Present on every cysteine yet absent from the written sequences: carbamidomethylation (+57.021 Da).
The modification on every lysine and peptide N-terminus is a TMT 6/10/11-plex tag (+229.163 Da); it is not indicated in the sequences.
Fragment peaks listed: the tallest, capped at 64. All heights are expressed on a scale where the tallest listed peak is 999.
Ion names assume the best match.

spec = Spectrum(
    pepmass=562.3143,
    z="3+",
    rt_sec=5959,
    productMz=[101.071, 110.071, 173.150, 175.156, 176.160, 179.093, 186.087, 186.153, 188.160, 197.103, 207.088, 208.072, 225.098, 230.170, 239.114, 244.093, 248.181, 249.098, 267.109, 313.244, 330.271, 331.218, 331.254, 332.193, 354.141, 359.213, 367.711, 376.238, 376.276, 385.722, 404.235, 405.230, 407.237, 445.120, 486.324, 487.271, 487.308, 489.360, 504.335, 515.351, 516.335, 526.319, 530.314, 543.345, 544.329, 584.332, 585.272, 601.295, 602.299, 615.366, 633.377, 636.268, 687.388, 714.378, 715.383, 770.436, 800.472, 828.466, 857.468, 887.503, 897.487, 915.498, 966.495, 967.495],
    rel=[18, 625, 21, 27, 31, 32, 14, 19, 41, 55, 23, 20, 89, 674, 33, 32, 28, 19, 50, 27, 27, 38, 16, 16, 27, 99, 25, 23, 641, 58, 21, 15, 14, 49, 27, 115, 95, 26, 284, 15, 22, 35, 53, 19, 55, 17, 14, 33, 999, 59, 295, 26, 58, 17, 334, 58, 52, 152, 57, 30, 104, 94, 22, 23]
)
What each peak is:
| m/z | ion |
|---|---|
| 376.276 | y1 +K |
| 504.335 | y2 +Q |
| 633.377 | y3 +E |
| 770.436 | y4 +H |
| 385.722 | y4 2+ |
| 857.468 | y5 +S |
| 359.213 | b1 +E |
| 487.271 | b2 +Q |
| 602.299 | b3 +D |
| 715.383 | b4 +L |
| 828.466 | b5 +L |
| 915.498 | b6 +S |
| 486.324 | y2-H2O |
| 487.308 | y2-NH3 |
| 615.366 | y3-H2O |
| 585.272 | b3-NH3 |
| 897.487 | b6-H2O |
| 331.218 | a1 |
| 687.388 | a4 |
| 800.472 | a5 |
| 887.503 | a6 |
| 197.103 | int SH-CO |
| 207.088 | int SH-H2O |
| 225.098 | int SH |
| 239.114 | int HE-CO |
| 244.093 | int QD |
| 249.098 | int HE-H2O |
| 267.109 | int HE |
| 354.141 | int SHE |
| 101.071 | imm(Q) |
| 110.071 | imm(H) |
| 230.170 | cleaved tag |
Ranking:
- EQDLLSHEQK | 0.99
Modifications: only the fixed ones
Formula: C67[13C]8H123N17[15N]2O24
Monoisotopic mass: 1683.9197 Da
Precursor error: +0.8 ppm
Backbone bonds with an ion: 9 of 9
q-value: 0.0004
Precursor neutral mass: 1683.921 Da

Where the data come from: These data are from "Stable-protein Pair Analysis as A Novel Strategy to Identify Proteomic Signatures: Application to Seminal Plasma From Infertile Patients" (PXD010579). The sample comes from Homo sapiens. Sample conditions: material: seminal plasma. Peptides were generated by digestion with trypsin. Run on LTQ Orbitrap Velos, fragmented with HCD.